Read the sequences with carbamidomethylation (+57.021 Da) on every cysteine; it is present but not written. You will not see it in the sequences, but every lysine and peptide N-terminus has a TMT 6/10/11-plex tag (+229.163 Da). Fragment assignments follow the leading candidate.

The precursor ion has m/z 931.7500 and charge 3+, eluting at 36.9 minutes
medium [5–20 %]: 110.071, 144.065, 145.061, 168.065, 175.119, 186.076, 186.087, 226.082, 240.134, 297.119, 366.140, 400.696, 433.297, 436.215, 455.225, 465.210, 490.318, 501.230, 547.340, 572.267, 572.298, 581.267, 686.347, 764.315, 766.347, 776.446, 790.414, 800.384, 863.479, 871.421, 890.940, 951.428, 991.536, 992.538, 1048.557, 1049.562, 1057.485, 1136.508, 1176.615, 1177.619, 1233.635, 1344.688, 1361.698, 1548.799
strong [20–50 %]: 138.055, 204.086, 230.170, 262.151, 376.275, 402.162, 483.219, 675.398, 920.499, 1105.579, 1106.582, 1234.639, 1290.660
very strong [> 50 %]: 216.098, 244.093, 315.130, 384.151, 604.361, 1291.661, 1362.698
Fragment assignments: 175.119 (y1); 262.151 (y2); 581.267 (y5); 766.347 (y7); 951.428 (y9); 1136.508 (y11); 572.298 (b5); 686.347 (b6); 800.384 (b7); 871.421 (b8); 1057.485 (b10); 230.170 (whole tag)
ID: GGGGNNNAADAESQGQGQGQGQGFDSR - good
PTMs: only the fixed ones
Monoisotopic mass: 2792.2297 Da
Share of listed intensity explained: 11%
Cleavages seen: 11 of 26
Order not fixed by the main ion series: G1-N5, A9-D10, A11-Q16, G17-Q18, G19-Q20, G21-Q22, G23-D25

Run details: The sample derives from Drosophila melanogaster. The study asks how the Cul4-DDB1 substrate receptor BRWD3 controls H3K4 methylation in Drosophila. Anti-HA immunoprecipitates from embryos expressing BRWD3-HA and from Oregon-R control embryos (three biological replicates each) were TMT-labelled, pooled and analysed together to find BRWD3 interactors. 18-24 h embryos lysed in NP40 buffer; anti-HA magnetic bead IP; methanol/chloroform precipitation, trypsin digestion, TMT10plex labelling, pooled; MudPIT (C18/SCX) nanoLC-MS/MS with data-dependent HCD on Orbitrap. Recorded for this sample: material: embryos; time: 18-24 h after egg laying; extract: anti-HA immunoprecipitation; mixed conditions: BRWD3-HA IP and Oregon-R control IP, 3 replicates each. The proteins had been digested by trypsin. Which instrument and fragmentation? Orbitrap Fusion and HCD.